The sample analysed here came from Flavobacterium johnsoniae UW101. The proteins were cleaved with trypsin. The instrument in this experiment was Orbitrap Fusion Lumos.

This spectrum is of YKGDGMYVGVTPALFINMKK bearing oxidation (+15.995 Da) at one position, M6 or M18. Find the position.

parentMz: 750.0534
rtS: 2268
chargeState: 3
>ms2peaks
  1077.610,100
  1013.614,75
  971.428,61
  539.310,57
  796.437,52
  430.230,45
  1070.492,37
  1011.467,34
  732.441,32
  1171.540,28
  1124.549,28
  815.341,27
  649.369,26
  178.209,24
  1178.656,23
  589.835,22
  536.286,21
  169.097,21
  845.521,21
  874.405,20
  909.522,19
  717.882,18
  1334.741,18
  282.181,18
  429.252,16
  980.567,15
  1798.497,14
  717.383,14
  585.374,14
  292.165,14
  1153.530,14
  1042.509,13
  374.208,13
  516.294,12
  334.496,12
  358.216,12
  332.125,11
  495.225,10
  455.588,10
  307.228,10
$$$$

Putting the modification on M18 matches y9^2 at 539.310, b9 at 971.428 and y9 at 1077.610; putting it on M6 does not. Position of the modification: M18. Written out: YKGDGMYVGVTPALFINM(ox)KK.

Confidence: almost certain, 99%
Identified fragments:
169.097  PA internal
282.181  PAL internal
292.165  b2
429.252  PALF internal
536.286  y4
539.310  y9^2
585.374  y5-CH4SO
589.835  y10^2
649.369  y5
732.441  y6-CH4SO
796.437  y6
815.341  b7
845.521  y7-CH4SO
909.522  y7
971.428  b9
980.567  y8
1013.614  y9-CH4SO
1042.509  b19-H2O^2
1070.492  b10
1077.610  y9
1153.530  b11-H2O
1171.540  b11
1178.656  y10
1334.741  y12
Likely also present: M(ox)LILHENDLMPR, charge 2, m/z 749.38; its peaks: b3 374.208, y4 516.294, y7 874.405, y8 1011.467, y9 1124.549